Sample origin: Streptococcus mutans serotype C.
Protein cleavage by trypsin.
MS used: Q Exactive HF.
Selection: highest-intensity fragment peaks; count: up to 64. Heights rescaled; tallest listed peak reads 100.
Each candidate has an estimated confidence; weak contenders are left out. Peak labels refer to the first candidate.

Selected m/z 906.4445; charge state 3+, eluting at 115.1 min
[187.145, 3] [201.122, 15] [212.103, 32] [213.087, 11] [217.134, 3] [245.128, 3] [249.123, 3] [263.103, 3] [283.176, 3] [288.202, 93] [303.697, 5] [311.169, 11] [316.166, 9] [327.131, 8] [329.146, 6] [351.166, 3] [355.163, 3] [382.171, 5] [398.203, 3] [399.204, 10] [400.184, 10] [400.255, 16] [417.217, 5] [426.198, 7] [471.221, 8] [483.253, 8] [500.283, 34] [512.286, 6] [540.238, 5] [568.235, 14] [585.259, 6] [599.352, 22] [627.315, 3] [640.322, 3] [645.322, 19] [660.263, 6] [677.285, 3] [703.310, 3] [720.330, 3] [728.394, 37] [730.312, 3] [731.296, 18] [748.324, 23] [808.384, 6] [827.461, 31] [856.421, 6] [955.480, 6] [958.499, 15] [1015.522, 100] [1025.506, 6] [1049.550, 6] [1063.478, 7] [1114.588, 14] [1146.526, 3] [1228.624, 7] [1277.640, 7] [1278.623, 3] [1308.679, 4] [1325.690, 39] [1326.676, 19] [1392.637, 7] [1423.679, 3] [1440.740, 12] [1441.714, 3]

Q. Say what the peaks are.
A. 288.202 -> y2 +IR; 500.283 -> y4 +PD; 599.352 -> y5 +V; 728.394 -> y6 +E; 827.461 -> y7 +V; 958.499 -> y8 +M; 1015.522 -> y9 +G; 1114.588 -> y10 +V; 1228.624 -> y11 +N; 1325.690 -> y12 +P; 1440.740 -> y13 +D; 329.146 -> b4; 400.184 -> b5 +A; 471.221 -> b6 +A; 585.259 -> b7 +N; 748.324 -> b8 +Y; 1063.478 -> b11 +PFA; 1392.637 -> b14 +TID; 483.253 -> y4-NH3; 1308.679 -> y12-NH3; 1423.679 -> y13-NH3; 382.171 -> b5-H2O; 568.235 -> b7-NH3; 730.312 -> b8-H2O; 731.296 -> b8-NH3; 1146.526 -> b12-H2O; 720.330 -> a8; 212.103 -> internal PN; 213.087 -> internal DP; 217.134 -> internal PF-CO; 245.128 -> internal PF; 311.169 -> internal PNV; 316.166 -> internal PFA; 327.131 -> internal DPN; 426.198 -> internal DPNV; 645.322 -> internal PFATID

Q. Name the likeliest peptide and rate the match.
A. AGAEAANYPFATIDPNVGMVEVPDIR (secure, 99%)

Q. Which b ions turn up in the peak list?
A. b4, b5, b6, b7, b8, b11 and b14.